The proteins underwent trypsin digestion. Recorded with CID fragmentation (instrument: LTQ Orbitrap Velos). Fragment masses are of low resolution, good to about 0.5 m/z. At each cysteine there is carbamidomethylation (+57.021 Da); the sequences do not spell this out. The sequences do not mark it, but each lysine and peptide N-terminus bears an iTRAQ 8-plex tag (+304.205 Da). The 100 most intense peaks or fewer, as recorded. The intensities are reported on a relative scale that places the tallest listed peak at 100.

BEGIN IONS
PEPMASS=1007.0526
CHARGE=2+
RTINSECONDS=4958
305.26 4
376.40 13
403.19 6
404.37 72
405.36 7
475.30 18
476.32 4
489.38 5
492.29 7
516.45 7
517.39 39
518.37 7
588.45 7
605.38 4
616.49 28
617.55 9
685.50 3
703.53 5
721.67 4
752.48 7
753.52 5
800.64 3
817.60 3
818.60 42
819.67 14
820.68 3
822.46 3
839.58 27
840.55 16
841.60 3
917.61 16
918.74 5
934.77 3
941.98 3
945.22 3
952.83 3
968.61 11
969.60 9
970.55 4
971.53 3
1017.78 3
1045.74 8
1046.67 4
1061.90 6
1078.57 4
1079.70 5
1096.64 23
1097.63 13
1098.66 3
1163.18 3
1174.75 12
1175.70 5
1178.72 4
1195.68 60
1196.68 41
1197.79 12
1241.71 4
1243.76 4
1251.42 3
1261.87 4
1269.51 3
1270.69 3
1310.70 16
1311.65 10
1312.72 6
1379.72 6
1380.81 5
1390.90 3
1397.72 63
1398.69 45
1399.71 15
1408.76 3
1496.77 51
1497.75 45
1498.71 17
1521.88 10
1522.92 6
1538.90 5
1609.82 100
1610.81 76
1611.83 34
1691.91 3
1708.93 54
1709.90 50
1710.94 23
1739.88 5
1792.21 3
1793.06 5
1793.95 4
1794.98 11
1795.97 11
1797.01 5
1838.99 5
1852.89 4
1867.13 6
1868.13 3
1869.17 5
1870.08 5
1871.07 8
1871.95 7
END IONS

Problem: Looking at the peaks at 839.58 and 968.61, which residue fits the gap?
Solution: The observed gap, 129.03, agrees with the residue mass of glutamate (E), 129.04.

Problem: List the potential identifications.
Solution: VIVSDVQESFIW(diox)VR [90%]

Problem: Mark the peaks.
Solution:
mz,ion
492.29,y3
605.38,y4
752.48,y5
839.58,y6
968.61,y7
1096.64,y8
1195.68,y9
1310.70,y10
1397.72,y11
1496.77,y12
1609.82,y13
404.37,b1
517.39,b2
616.49,b3
703.53,b4
818.60,b5
917.61,b6
1045.74,b7
1174.75,b8
1261.87,b9
1408.76,b10
1521.88,b11
1739.88,b12
1838.99,b13
475.30,y3-NH3
822.46,y6-NH3
1078.57,y8-H2O
1178.72,y9-NH3
1379.72,y11-H2O
685.50,b4-H2O
800.64,b5-H2O
1243.76,b9-H2O
1390.90,b10-H2O
376.40,a1
489.38,a2
405.36,b1 13C
476.32,y3-NH3 13C
518.37,b2 13C
617.55,b3 13C
819.67,b5 13C
840.55,y6 13C
918.74,b6 13C
1046.67,b7 13C
1097.63,y8 13C
1175.70,b8 13C
1196.68,y9 13C
1311.65,y10 13C
1398.69,y11 13C
1497.75,y12 13C
1522.92,b11 13C
1610.81,y13 13C

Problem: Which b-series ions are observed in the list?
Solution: b1, b2, b3, b4, b5, b6, b7, b8, b9, b10, b11, b12 and b13.